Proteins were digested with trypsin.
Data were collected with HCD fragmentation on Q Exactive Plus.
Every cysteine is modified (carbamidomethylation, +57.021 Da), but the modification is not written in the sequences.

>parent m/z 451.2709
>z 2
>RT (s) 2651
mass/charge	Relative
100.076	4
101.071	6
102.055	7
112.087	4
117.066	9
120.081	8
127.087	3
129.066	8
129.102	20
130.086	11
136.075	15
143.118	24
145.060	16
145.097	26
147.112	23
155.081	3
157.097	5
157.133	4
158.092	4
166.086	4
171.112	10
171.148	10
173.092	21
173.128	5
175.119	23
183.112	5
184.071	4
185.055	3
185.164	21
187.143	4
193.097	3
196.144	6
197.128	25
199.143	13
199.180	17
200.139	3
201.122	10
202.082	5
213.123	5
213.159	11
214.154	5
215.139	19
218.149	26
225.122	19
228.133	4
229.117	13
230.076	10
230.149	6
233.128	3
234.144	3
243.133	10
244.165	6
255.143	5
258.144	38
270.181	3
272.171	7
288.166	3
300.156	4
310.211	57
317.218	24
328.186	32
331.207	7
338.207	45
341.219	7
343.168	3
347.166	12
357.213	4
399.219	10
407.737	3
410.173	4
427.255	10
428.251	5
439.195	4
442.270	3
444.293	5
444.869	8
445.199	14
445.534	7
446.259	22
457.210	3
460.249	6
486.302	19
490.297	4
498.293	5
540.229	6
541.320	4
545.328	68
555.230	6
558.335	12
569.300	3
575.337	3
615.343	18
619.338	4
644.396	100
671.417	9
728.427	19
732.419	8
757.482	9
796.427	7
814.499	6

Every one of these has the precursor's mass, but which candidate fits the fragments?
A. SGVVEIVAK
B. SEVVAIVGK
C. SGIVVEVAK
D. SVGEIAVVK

C

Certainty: 99%
Matched peaks: 644.396 [y6], 545.328 [y5], 258.144 [b3], 328.186 [internal VVE], 218.149 [y2], 317.218 [y3], 147.112 [y1], 446.259 [y4], 129.102 [y1-18], 145.060 [b2], 130.086 [y1-17], 427.255 [internal VVEV], 201.122 [y2-17], 757.482 [y7], 117.066 [a2], 102.055 [immonium E], 230.149 [a3], 814.499 [y8], 428.251 [y4-18], 300.156 [internal EVA], 357.213 [b4], 200.139 [y2-18], 270.181 [internal GIV]